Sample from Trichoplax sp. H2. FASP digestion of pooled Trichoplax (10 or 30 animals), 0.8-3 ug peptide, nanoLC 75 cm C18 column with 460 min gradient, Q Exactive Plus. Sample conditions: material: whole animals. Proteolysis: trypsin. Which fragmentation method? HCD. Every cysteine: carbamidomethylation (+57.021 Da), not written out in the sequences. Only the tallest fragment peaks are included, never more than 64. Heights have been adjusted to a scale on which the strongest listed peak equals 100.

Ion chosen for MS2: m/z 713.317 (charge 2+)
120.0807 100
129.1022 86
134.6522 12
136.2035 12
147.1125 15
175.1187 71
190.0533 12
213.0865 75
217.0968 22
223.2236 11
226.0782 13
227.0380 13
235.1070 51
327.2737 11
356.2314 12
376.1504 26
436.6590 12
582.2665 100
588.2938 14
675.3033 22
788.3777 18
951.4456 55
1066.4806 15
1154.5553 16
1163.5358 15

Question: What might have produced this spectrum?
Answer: {"FDPDYLQNEER": "99%"}

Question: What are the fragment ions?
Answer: y_1 (175.1187), y_5 (675.3033), y_6 (788.3777), y_7 (951.4456), y_8 (1066.4806), y_9 (1163.5358), y_9^2+ (582.2665), a_2 (235.1070), internal-DP (213.0865), internal-PDY (376.1504), immonium F (120.0807)